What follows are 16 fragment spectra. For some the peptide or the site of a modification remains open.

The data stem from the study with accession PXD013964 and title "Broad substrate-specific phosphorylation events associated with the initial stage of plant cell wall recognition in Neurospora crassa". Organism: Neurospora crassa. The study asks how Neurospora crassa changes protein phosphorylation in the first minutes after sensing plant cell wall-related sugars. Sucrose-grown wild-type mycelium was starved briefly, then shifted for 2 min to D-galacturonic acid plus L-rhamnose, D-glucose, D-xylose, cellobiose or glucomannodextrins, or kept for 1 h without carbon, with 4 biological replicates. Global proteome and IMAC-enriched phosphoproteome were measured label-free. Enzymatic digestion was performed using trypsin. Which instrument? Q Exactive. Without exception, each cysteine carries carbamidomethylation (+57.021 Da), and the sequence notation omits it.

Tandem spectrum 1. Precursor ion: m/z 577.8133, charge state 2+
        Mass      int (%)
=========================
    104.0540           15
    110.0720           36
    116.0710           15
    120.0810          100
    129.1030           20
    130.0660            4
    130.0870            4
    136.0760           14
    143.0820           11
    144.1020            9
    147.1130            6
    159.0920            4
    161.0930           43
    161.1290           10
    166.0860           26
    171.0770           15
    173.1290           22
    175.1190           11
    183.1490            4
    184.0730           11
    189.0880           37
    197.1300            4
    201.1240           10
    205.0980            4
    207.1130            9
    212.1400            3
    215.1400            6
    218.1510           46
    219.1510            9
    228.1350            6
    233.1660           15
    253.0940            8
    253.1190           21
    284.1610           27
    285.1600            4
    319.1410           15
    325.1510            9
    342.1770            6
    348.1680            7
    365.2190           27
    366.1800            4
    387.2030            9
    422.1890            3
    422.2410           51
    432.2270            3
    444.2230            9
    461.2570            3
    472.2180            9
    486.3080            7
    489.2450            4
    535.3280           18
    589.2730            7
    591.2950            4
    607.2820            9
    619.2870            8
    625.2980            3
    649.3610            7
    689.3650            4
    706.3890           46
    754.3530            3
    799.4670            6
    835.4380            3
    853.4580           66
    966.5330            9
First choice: unidentified

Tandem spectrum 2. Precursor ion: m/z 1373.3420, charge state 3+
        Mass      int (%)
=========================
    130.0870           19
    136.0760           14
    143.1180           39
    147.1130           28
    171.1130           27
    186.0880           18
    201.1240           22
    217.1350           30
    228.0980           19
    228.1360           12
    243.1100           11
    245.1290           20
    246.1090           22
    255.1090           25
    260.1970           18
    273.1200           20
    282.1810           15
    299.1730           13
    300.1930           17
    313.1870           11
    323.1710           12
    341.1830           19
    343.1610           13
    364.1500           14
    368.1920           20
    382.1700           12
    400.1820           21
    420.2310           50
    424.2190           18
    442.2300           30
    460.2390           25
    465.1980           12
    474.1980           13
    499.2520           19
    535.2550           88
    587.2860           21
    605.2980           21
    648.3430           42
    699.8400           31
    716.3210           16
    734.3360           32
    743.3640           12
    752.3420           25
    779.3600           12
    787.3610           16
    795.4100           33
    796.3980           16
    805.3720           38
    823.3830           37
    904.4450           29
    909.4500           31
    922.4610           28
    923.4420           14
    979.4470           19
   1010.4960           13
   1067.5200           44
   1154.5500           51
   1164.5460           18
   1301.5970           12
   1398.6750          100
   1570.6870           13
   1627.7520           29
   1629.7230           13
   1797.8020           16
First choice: no confident match

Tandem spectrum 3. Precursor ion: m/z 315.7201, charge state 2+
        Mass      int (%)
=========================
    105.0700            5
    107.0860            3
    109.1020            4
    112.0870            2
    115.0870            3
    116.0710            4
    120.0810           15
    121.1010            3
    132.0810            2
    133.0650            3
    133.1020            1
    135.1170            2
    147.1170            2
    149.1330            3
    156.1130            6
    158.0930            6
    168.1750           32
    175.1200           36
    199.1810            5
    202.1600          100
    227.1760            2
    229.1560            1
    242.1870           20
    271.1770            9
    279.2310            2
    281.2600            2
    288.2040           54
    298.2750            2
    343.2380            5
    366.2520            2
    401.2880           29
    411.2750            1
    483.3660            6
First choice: no reliable match

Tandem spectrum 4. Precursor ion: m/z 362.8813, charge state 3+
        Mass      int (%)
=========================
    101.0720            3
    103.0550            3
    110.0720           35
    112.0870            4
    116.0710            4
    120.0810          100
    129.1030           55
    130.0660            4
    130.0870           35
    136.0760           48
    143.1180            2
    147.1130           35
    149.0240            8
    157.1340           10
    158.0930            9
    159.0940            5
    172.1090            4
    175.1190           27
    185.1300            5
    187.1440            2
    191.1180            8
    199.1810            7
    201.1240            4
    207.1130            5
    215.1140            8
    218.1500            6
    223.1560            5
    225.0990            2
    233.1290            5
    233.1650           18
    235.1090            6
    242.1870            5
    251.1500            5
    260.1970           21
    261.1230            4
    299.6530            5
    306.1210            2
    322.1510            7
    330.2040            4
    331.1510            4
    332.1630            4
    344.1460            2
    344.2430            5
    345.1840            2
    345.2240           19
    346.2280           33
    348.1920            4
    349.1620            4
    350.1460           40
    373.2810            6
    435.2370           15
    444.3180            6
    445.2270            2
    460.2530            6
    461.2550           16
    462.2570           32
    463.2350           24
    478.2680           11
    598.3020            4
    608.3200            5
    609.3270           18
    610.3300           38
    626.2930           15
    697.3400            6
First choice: unassigned

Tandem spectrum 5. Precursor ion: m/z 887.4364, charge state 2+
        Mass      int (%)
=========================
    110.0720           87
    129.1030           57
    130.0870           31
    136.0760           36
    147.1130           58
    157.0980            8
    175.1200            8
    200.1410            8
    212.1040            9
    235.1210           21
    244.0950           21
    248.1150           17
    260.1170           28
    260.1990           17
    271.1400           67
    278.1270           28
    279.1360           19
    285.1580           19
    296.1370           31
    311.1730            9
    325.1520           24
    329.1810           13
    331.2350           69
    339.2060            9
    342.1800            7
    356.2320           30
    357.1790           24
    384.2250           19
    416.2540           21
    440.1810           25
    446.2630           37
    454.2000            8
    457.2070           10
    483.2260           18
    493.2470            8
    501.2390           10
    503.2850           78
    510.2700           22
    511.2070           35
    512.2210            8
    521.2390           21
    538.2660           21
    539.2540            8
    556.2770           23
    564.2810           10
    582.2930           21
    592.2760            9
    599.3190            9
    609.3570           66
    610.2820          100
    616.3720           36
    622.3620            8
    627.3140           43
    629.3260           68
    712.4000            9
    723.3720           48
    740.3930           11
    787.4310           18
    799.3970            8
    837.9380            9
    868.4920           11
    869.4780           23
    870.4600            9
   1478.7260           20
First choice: ASHPTLCEQGAGGVYVK, probability 55% or something else, probability 45%
Fragment matches: 110.0720: imm. H, 129.1030: y1-H2O, 130.0870: y1-NH3, 136.0760: imm. Y, 147.1130: y1, 278.1270: b3-H2O, 296.1370: b3, 622.3620: y6, 799.3970: y15-H2O^2, 1478.7260: y14

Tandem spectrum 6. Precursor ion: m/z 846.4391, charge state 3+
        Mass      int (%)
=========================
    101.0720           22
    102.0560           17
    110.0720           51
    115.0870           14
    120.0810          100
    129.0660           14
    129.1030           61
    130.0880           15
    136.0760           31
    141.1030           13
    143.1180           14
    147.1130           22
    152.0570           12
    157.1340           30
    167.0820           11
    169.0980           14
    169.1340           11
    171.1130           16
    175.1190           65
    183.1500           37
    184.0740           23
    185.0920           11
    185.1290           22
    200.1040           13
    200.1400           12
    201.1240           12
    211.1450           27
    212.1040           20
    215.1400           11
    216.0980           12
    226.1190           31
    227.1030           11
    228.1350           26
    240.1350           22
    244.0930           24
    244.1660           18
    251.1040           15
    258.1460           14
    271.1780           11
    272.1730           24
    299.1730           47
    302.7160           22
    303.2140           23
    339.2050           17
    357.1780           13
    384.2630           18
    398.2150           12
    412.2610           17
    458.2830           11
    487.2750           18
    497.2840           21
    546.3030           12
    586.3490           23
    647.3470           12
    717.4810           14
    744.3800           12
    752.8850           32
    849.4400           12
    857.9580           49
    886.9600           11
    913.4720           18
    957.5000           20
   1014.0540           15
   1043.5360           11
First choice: no peptide assigned

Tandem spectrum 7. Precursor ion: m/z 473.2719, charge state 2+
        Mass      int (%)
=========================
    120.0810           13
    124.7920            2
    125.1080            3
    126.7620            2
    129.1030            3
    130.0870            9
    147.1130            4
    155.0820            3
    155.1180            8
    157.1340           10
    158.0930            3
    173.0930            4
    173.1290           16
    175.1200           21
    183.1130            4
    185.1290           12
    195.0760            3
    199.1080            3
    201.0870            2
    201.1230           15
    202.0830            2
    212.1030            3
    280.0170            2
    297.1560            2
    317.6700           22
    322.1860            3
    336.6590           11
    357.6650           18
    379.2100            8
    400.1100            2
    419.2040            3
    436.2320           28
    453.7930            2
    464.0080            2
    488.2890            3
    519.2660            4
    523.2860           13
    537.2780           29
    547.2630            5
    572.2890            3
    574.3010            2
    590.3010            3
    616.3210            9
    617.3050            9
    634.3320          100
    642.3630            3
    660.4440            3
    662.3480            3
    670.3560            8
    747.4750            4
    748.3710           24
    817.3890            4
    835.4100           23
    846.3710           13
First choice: no peptide assigned

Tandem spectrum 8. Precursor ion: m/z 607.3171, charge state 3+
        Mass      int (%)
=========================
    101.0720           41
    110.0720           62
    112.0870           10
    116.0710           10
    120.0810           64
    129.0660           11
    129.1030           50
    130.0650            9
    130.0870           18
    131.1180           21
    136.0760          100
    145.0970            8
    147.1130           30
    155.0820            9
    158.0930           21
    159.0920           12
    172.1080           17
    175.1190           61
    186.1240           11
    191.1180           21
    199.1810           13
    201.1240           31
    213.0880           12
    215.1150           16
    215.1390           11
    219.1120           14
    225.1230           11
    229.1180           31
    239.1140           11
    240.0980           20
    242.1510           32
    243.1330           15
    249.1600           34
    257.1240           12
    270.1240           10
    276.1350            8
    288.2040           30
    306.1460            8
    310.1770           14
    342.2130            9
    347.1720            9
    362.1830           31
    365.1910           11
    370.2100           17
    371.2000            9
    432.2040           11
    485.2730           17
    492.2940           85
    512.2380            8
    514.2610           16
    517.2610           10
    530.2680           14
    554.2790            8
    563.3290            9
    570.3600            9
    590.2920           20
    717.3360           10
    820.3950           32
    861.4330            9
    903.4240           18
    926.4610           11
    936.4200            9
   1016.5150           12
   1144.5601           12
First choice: no confident match

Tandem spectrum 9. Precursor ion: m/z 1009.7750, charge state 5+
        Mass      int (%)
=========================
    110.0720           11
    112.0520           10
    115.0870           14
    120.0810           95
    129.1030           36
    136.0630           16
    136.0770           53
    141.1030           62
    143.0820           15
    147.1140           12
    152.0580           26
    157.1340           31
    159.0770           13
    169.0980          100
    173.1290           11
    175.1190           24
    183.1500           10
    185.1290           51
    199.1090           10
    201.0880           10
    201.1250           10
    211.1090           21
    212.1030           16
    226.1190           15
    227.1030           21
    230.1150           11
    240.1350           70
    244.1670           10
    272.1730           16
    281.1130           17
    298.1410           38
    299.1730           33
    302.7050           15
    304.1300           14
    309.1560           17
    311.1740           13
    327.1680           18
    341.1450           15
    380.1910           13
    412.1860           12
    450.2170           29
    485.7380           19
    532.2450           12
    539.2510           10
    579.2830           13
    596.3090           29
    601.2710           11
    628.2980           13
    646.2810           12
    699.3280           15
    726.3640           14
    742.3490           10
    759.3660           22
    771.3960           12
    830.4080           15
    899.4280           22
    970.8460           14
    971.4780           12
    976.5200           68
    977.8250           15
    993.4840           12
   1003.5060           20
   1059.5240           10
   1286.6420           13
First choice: unassigned

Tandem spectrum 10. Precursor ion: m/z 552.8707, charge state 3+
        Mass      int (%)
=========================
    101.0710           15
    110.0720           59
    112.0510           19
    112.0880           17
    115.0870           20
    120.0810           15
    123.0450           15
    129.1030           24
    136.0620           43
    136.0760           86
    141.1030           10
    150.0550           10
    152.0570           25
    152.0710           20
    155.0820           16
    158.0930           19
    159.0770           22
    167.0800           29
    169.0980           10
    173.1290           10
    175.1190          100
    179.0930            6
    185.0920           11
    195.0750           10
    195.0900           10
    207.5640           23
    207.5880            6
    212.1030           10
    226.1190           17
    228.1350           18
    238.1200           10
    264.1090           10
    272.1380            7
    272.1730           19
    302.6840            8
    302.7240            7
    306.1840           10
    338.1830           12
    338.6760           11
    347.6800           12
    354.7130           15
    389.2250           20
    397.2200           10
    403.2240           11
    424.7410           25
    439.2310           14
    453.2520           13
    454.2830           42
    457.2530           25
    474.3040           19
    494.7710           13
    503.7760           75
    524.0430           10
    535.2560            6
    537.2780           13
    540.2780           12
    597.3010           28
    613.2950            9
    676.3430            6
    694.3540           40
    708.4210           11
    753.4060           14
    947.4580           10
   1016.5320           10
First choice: unassigned

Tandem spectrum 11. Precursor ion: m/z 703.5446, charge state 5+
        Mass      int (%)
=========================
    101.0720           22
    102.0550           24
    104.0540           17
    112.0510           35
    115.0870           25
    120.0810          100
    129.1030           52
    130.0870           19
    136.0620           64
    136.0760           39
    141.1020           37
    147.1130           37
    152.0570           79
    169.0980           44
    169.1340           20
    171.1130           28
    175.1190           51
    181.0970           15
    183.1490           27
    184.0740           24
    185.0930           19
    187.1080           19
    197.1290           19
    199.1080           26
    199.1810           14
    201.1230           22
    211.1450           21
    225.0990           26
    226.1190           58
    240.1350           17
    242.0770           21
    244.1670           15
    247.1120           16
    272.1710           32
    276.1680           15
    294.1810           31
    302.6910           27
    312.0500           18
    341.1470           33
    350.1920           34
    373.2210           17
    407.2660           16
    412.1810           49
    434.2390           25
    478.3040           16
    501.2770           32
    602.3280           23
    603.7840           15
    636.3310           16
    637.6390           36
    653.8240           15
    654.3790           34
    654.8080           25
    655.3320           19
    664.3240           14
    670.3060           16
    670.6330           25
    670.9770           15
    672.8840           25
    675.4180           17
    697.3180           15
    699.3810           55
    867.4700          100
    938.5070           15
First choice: unknown

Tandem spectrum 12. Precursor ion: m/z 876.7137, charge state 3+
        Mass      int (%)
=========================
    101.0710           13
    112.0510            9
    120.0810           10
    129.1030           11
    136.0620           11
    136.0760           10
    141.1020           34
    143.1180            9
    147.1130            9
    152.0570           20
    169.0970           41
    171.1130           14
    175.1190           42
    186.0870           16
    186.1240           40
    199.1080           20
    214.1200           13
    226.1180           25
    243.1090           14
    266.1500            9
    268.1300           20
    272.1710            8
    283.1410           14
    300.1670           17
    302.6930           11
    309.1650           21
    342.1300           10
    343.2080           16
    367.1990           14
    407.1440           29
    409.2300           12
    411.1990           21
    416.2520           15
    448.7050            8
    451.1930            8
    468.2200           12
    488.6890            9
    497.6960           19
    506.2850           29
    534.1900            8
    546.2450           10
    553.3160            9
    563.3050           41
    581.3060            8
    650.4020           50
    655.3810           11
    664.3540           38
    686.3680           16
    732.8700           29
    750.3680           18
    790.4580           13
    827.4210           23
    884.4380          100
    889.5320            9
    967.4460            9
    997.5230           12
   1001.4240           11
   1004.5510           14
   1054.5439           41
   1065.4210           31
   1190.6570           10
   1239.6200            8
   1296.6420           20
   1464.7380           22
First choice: unidentified

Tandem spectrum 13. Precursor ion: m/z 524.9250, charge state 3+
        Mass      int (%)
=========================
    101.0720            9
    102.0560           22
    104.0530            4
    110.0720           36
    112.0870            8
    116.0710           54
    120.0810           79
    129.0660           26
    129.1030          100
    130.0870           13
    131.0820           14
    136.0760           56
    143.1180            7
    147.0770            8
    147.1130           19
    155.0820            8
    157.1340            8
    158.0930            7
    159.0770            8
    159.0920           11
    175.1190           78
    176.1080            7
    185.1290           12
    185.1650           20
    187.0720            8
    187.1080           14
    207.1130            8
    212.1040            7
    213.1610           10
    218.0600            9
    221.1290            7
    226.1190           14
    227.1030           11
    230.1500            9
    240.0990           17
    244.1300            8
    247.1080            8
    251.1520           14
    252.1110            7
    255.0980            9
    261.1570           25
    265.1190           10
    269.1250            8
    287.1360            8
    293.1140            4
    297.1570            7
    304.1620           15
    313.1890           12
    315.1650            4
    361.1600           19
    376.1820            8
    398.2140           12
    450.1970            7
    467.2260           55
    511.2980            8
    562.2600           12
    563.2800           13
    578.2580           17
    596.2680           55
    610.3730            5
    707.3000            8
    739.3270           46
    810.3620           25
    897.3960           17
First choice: unassigned

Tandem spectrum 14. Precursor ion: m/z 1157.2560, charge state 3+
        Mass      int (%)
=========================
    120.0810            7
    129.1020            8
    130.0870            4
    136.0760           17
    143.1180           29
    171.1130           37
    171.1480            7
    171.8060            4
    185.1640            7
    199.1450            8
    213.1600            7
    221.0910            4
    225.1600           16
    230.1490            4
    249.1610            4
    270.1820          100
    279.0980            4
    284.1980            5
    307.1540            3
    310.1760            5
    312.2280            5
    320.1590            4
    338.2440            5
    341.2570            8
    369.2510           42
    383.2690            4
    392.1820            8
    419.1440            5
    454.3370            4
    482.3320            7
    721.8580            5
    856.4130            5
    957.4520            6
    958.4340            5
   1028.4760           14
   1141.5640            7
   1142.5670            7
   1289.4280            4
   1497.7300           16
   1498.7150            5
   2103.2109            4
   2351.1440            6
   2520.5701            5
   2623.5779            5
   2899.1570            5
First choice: GIVVIYDIFGYFDQTIQGADILATSDDTKYK, probability 90%
Fragment matches: 120.0810: imm. F, 129.1020: y1-H2O, 130.0870: y1-NH3, 136.0760: imm. Y, 143.1180: a2, 171.1130: b2, 171.1480: internal-VV-CO, 185.1640: internal-IV-CO, 199.1450: internal-VV, 213.1600: internal-IV, 221.0910: internal-GY, 230.1490: internal-TK, 270.1820: b3, 279.0980: internal-YD, 310.1760: y2, 312.2280: internal-IVV, 341.2570: a4, 369.2510: b4, 392.1820: internal-IYD, 419.1440: internal-TSDD, 454.3370: a5, 482.3320: b5, 856.4130: y7, 957.4520: y8, 1028.4760: y9, 1141.5640: y10, 1142.5670: y10 iso1, 1497.7300: y14

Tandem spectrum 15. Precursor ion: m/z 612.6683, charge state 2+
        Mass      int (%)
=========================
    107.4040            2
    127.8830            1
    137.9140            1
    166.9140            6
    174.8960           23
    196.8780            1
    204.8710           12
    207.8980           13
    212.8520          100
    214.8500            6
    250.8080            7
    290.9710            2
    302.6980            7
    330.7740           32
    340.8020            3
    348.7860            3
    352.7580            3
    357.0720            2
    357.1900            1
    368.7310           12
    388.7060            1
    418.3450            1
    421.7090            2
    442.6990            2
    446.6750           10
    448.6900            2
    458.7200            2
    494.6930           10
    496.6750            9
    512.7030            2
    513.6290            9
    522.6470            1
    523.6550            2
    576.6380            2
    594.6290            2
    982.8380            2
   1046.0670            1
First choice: none found

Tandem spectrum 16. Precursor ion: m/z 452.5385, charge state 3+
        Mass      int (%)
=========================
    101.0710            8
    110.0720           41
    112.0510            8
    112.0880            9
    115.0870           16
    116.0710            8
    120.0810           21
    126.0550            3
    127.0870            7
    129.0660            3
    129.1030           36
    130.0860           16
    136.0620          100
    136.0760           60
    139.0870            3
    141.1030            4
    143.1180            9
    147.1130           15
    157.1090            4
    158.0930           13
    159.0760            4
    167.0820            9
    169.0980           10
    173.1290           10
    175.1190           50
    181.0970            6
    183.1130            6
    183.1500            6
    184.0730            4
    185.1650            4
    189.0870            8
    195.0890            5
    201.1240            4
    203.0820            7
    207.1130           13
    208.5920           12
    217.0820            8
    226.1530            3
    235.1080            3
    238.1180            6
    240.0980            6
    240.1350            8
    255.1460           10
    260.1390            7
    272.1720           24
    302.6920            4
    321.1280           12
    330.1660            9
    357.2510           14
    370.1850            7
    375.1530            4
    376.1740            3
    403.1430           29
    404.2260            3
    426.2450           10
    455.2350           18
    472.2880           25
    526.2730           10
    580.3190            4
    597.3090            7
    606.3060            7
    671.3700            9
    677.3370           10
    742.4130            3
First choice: none found